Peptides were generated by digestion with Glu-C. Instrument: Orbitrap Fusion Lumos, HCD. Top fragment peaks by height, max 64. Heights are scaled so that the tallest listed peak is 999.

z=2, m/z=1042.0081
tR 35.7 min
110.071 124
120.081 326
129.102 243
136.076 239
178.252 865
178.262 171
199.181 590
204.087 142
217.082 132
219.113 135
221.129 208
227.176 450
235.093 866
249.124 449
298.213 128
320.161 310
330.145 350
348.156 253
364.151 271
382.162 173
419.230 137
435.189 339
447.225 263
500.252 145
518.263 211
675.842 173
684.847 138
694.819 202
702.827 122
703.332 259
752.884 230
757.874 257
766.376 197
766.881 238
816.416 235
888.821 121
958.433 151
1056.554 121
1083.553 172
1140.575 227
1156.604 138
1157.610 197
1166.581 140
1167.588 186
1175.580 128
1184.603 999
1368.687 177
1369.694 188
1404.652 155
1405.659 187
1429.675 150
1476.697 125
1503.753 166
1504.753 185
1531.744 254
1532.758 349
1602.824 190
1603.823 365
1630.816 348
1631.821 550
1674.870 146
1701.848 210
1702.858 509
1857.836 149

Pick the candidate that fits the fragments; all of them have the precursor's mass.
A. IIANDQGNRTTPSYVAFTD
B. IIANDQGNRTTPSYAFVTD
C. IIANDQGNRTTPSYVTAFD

Answer: A

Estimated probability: 0.90
Close rivals: ILANDQGNRTTPSYVAFTD (confidence 0.05)
Annotated peaks (top candidate):
1184.603: b11
235.093: y2
199.181: a2
1631.821: b15 M+1
227.176: b2
249.124: int(FT)
1603.823: a15 M+1
330.145: int(PSY-H2O)
1532.758: b14 M+1
1630.816: b15
435.189: y4-H2O
120.081: F immonium
320.161: int(AFT)
364.151: y3-H2O
447.225: int(PSYV)
1531.744: b14
348.156: int(PSY)
136.076: Y immonium
766.881: b14++ M+1
518.263: int(PSYVA)
1701.848: b16
221.129: int(FT-CO)
766.376: b14++
1157.610: a11 M+1
1602.824: a15
1369.694: b13 M+1
1167.588: b11-H2O M+1
1504.753: a14 M+1
1368.687: b13
675.842: b13-H2O++
382.162: y3
1083.553: b10
1503.753: a14
1166.581: b11-H2O
1156.604: a11
684.847: b13++
419.230: int(VAFT)
219.113: int(AF)
217.082: y2-H2O
298.213: b3